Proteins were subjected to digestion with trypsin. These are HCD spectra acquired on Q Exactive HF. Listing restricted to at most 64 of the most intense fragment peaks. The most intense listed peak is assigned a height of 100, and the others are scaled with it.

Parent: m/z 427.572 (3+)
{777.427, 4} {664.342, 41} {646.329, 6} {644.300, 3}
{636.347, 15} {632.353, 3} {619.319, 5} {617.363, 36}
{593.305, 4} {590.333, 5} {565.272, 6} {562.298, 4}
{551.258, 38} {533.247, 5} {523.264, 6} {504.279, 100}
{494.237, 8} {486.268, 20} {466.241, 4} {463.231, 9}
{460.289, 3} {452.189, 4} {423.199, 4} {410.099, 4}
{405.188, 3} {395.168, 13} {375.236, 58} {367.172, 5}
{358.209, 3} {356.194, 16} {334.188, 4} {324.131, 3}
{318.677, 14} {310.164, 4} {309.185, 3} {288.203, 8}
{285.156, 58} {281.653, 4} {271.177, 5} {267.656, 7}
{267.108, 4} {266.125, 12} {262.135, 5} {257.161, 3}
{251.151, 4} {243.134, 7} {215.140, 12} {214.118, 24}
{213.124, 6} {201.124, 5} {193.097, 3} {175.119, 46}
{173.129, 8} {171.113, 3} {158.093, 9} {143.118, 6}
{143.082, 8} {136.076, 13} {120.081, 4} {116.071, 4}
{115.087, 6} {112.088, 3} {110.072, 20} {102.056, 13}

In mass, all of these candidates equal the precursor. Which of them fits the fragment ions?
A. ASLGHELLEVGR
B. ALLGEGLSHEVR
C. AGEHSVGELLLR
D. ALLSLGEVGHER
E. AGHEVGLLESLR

E, sequence AGHEVGLLESLR. b and y ions with a match: 2 for A, 1 for B, 3 for C, 1 for D and 12 for E.

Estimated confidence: secure
Matched peaks: {"102.056": "immonium E", "110.072": "immonium H", "112.088": "immonium R-17", "143.118": "internal GL-28", "158.093": "y1-17", "171.113": "internal GL", "173.129": "internal SL-28", "175.119": "y1", "201.124": "internal SL", "215.140": "internal LE-28", "243.134": "internal LE", "266.125": "b3", "267.108": "internal HE", "271.177": "y2-17", "288.203": "y2", "309.185": "y5(2+)", "324.131": "internal GHE", "358.209": "y3-17", "367.172": "a4", "375.236": "y3", "395.168": "b4", "423.199": "internal GHEV", "466.241": "a5", "486.268": "y4-18", "494.237": "b5", "504.279": "y4", "523.264": "a6", "533.247": "b6-18", "551.258": "b6", "617.363": "y5", "636.347": "a7", "646.329": "b7-18", "664.342": "b7", "777.427": "b8"}